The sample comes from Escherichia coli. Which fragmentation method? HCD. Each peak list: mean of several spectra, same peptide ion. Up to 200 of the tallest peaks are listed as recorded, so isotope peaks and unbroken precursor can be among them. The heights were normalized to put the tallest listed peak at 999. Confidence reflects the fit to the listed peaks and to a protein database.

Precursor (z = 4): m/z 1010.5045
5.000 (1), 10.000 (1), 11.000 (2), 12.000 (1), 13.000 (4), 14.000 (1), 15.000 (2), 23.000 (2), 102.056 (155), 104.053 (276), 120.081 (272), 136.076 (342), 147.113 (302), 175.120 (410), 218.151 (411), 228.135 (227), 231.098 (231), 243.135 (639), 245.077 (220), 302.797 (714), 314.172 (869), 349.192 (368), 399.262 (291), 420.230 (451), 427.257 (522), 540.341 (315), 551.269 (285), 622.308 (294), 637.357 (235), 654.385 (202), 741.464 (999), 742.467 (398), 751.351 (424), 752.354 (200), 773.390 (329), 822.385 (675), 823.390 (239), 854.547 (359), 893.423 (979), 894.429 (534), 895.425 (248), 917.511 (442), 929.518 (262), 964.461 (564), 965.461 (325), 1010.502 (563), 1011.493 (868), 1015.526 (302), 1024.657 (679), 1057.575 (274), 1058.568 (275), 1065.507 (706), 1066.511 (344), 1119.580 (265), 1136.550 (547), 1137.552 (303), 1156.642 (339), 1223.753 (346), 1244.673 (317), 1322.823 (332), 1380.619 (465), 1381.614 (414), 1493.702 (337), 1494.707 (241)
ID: LEALLN(deam)FQQVTLDLTGLDMASASLLDEATAAAEAMAMAK
Confidence: fair
Alternatives: LEALLNFQQ(deam)VTLDLTGLDMASASLLDEATAAAEAMAMAK - speculative
Localization is not certain.
What each peak is (top candidate):
E immonium 102.056
M immonium 104.053
F immonium 120.081
y1 147.113
y2 218.151
internal-QV 228.135
b2 243.135
internal-DE 245.077
b3 314.172
y3 349.192
a4 399.262
y4 420.230
b4 427.257
b5 540.341
y5 551.269
y6 622.308
b6-H2O 637.357
y7 751.351
y7 M+1 752.354
y8 822.385
y8 M+1 823.390
y9 893.423
y9 M+1 894.429
y9 M+2 895.425
y10 964.461
y10 M+1 965.461
parent++++ 1010.502
y11 1065.507
y11 M+1 1066.511
y12 1136.550
y12 M+1 1137.552
y14 1380.619
y14 M+1 1381.614
y15 1493.702
y15 M+1 1494.707